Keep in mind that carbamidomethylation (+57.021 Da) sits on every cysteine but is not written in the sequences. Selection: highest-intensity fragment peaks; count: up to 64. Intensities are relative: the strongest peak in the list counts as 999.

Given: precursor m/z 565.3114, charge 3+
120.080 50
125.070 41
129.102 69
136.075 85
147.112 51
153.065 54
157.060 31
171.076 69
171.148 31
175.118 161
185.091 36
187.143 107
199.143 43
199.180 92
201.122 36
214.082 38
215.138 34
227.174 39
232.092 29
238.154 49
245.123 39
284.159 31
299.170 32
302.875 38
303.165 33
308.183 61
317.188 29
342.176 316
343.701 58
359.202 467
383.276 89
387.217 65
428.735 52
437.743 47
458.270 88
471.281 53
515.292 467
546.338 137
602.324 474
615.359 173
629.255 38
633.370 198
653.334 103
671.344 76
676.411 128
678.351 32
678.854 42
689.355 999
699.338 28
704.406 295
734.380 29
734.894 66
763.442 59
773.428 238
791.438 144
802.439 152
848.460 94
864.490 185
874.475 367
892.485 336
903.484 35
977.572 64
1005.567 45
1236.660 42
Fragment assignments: nothing assigned
Top candidate: not identified

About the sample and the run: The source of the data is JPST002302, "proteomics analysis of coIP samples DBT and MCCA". The sample originates from Mus musculus. Experimental condition: genotype: wild type; treatment: anti-DBT antibody pull-down. The proteins were cleaved with trypsin. MS/MS on Q Exactive, fragmentation by HCD.